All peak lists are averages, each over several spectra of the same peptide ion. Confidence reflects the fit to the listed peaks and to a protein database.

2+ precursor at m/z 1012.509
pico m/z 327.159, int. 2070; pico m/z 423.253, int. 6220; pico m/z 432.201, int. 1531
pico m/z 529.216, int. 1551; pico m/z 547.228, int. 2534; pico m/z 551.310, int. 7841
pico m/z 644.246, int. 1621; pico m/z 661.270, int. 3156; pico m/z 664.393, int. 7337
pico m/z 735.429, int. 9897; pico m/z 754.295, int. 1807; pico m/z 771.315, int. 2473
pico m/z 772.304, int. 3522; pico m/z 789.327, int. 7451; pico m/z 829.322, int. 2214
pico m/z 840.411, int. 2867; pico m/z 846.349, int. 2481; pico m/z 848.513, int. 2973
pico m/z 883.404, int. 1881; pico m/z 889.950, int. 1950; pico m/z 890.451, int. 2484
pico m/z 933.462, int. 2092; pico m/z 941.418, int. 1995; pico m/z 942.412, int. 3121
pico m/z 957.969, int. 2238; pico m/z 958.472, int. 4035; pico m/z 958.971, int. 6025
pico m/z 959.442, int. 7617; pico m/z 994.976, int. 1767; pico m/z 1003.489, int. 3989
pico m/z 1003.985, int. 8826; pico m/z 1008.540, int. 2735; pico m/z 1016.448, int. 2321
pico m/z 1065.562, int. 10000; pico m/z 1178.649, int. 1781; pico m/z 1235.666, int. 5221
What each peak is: 1065.562 [y_9]; 735.429 [y_6]; 1003.985 [precursor-NH3²⁺]; 551.310 [y_4]; 789.327 [b_8]; 664.393 [y_5]; 423.253 [y_3]; 1235.666 [y_11]; 1003.489 [precursor-H2O²⁺]; 772.304 [b_8-NH3]; 661.270 [b_7]; 942.412 [b_10-NH3]; 848.513 [y_7]; 840.411 [y_15²⁺]; 1008.540 [y_8]; 547.228 [b_6]; 890.451 [y_16²⁺ 13C]; 846.349 [b_9]; 771.315 [b_8-H2O]; 1016.448 [b_11]; 829.322 [b_9-NH3]; 933.462 [y_17²⁺]; 327.159 [b_4-H2O]; 941.418 [b_10-H2O]; 889.950 [y_16²⁺]; 1178.649 [y_10]; 644.246 [b_7-NH3]; 529.216 [b_6-H2O]; 432.201 [b_5]
Call: ASSVSDNQGLGC(cam)IALQYIK
Certainty: secure, 99%
Share of listed intensity explained: 82%
Residues whose order the peaks leave open: A1-S2, Y17-K19

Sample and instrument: The sample was obtained from Zea mays. Fragmentation technique: CID.